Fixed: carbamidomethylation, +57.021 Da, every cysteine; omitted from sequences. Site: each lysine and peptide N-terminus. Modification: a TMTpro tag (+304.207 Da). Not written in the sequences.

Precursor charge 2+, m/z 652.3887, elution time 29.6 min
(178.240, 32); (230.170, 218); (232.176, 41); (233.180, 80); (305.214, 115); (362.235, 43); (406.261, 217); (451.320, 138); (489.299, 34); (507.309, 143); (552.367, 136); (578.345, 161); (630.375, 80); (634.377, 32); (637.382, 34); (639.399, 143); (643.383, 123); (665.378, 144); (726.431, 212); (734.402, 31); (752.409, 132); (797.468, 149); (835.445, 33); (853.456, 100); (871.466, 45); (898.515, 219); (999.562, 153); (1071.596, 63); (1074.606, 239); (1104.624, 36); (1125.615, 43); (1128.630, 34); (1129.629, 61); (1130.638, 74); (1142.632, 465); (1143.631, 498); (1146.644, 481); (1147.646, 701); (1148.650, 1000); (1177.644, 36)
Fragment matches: y1 at 451.320, y2 at 552.367, y3 at 639.399, y4 at 726.431, y5 at 797.468, y6 at 898.515, b1 at 406.261, b2 at 507.309, b3 at 578.345, b4 at 665.378, b5 at 752.409, b6 at 853.456, b2-H2O at 489.299, b5-H2O at 734.402, b6-H2O at 835.445, a4 at 637.382, p-H2O++ at 643.383, intact tag at 305.214
Putative peptide: TTASSTK
Confidence in the match: high, 99%
Runners-up: none found
Calculated mass: 1302.7640 Da
Mass error: -0.9 ppm
Backbone bonds with an ion: 6 of 6
Protein match: SAM and SH3 domain-containing protein 1 (SASH1, O94885)
Order not fixed by the main ion series: none

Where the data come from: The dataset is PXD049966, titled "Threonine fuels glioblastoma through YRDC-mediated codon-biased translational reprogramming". organism=Homo sapiens. Sample details: strain: GSC456; material: glioblastoma stem cells; health: glioblastoma; fraction: 04. The protein sample was treated with trypsin for digestion. Fragmentation: HCD; instrument: Orbitrap Fusion Lumos.